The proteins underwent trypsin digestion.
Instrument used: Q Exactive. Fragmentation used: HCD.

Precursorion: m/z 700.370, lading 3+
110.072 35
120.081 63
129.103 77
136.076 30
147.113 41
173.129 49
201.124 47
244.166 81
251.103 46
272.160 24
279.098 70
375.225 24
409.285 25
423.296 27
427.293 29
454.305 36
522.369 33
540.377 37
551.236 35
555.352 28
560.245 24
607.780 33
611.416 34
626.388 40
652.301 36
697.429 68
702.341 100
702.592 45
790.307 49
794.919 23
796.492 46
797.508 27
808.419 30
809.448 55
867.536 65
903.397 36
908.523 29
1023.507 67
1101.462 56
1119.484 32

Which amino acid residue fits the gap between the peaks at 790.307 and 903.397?
The gap amounts to 113.090; the matching residue is leucine or isoleucine (L/I) at residue mass 113.084.

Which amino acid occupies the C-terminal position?
K, that is, lysine.

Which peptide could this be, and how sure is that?
RGTDEC[+57.0215]AIESIAVAATPIPK
Estimated probability: 0.99

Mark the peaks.
129.103 → y1-H2O
147.113 → y1
173.129 → int(SI-CO)
201.124 → int(SI)
244.166 → y2
272.160 → int(SIA)
454.305 → y4
551.236 → b10-H2O++
555.352 → y5
560.245 → b10++
607.780 → b11-H2O++
626.388 → y6
652.301 → b12++
697.429 → y7
790.307 → b7
796.492 → y8
867.536 → y9
903.397 → b8
1101.462 → b10-H2O
1119.484 → b10

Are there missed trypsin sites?
1: after R1.

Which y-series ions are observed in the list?
y1, y2, y4, y5, y6, y7, y8 and y9.

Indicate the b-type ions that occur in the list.
b7, b8, b10 and b12.